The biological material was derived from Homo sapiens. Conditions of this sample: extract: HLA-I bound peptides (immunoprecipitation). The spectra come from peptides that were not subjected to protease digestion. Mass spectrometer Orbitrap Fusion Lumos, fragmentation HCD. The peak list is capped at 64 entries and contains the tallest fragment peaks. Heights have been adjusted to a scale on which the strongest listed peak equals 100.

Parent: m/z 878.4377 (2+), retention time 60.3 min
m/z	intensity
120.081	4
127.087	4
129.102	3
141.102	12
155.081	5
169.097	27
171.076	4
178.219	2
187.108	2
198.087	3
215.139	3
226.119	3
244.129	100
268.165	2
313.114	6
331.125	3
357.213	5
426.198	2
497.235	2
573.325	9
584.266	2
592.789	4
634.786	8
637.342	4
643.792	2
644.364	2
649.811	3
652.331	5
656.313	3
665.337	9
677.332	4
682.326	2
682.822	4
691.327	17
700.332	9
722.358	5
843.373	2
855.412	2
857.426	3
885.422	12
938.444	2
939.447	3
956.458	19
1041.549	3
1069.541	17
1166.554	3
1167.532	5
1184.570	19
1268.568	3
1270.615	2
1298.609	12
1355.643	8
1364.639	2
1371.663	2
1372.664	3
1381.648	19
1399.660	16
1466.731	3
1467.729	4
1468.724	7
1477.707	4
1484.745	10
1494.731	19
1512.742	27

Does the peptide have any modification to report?
No reportable modification.

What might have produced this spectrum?
ITAQNHGYALDNTLPAG, probability 99%

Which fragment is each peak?
244.129 -> y3; 169.097 -> internal PA; 1512.742 -> b14; 1381.648 -> b13-H2O; 956.458 -> b9; 1494.731 -> b14-H2O; 1184.570 -> b11; 691.327 -> b13-H2O++; 1069.541 -> b10; 1399.660 -> b13; 1298.609 -> b12; 885.422 -> b8; 141.102 -> internal PA-CO; 1484.745 -> a14; 700.332 -> b13++; 665.337 -> b6; 313.114 -> internal DNT-H2O; 722.358 -> b7; 357.213 -> y4; 637.342 -> a6; 592.789 -> b11++; 226.119 -> y3-H2O; 215.139 -> b2; 857.426 -> a8; 1372.664 -> a13 iso1; 331.125 -> internal DNT; 1166.554 -> b11-H2O; 649.811 -> b12++; 939.447 -> b9-H2O iso1; 1041.549 -> a10; 1371.663 -> a13; 268.165 -> b3-H2O; 938.444 -> b9-H2O; 1270.615 -> a12

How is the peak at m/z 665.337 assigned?
It is b6 at m/z 665.337: the first 6 residues (ITAQNH), charge 1+.